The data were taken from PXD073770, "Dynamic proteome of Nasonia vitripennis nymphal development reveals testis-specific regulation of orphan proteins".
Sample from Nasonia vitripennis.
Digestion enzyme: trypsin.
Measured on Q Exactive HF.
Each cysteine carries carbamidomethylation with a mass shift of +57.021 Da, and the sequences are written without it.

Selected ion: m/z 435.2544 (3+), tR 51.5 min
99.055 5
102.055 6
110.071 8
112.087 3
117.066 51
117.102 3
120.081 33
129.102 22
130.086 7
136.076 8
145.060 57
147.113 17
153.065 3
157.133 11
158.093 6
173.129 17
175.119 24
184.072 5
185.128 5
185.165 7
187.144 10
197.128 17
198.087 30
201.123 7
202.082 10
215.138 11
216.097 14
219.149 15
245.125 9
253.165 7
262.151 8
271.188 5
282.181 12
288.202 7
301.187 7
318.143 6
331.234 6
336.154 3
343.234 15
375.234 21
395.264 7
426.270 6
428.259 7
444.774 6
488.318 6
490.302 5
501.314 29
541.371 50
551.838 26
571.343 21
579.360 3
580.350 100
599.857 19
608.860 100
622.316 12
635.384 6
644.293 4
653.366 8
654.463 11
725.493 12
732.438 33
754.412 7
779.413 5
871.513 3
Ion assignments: 175.119 y1, 262.151 y2, 375.234 y3, 488.318 y4, 635.384 y5, 732.438 y6, 444.774 y7²⁺, 501.314 y8²⁺, 551.838 y9²⁺, 580.350 y10²⁺, 608.860 y11²⁺, 145.060 b2, 202.082 b3, 158.093 y1-NH3, 245.125 y2-NH3, 871.513 y7-NH3, 571.343 y10-H2O²⁺, 599.857 y11-H2O²⁺, 184.072 b3-H2O, 117.066 a2, 173.129 int. LS-CO, 198.087 int. GGT-H2O, 201.123 int. LS, 216.097 int. GGT, 428.259 int. GTLR, 112.087 imm R-NH3, 120.081 imm F
Candidate peptides:
1) SGGTLRPFILSR (99%)
Modifications: none | Theoretical neutral mass: 1302.7408 Da | Matched intensity: 65% | Bonds covered: 11 of 11 | Protein match: Glucosidase II subunit alpha (A0A7M6URH4) | Position in protein: 573-584
Apparently also in the isolation window: LTYFPVK [z=2] - 147.113 y1, 215.138 b2, 343.234 y3, 490.302 y4, 653.366 y5, 754.412 y6